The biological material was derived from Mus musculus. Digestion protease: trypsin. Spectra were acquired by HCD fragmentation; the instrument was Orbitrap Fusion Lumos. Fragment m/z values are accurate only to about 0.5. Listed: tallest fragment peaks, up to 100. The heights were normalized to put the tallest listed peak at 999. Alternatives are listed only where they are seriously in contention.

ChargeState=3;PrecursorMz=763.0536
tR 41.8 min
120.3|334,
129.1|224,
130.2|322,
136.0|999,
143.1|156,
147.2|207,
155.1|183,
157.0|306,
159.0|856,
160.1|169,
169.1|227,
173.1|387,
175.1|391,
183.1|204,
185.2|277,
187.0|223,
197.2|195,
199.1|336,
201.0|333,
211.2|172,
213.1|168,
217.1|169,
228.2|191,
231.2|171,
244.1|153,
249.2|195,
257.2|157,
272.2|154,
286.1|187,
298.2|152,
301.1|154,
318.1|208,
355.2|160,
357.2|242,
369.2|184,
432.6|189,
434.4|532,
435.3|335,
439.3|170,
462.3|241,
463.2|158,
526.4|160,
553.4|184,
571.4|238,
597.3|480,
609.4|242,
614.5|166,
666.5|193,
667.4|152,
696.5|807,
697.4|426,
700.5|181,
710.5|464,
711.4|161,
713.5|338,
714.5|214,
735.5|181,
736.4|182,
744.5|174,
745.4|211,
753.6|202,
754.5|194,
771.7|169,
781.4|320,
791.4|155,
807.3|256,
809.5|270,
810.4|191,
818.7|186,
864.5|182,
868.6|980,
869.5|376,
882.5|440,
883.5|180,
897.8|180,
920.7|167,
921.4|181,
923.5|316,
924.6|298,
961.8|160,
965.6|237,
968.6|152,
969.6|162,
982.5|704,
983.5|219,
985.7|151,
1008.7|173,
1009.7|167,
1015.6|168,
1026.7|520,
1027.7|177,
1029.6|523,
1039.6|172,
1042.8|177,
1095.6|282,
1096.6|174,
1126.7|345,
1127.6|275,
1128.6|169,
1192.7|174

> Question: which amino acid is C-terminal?
Lysine, i.e. K.

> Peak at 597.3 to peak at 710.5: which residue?
The gap is 113.2, which matches leucine or isoleucine (L/I), residue mass 113.1.

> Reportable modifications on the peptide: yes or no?
No, nothing to report.

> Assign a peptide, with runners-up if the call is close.
#1 PVIENLSEFYINSAIYGETK	99%

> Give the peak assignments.
imm(F): 120.3
y1-H2O: 129.1
y1-NH3: 130.2
imm(Y): 136.0
y1: 147.2
b2: 197.2
y2-NH3: 231.2
y4: 434.4
b4: 439.3
b5: 553.4
y5: 597.3
b6: 666.5
y6: 710.5
y6 isotope: 711.4
b7-NH3: 736.4
y7: 781.4
b8-H2O: 864.5
y8: 868.6
y8 isotope: 869.5
b8: 882.5
b8 isotope: 883.5
y9: 982.5
y9 isotope: 983.5
b9: 1029.6
y10 or y19^2: 1095.6
b10: 1192.7

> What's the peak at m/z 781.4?
m/z 781.4, ion y7, the last 7 residues (AIYGETK), charge 1+.

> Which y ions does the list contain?
y1, y4, y5, y6, y7, y8 and y9.

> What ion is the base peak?
The ion at m/z 136.0 is imm(Y), corresponding to the immonium ion of tyrosine.

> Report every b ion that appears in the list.
b2, b4, b5, b6, b8, b9 and b10.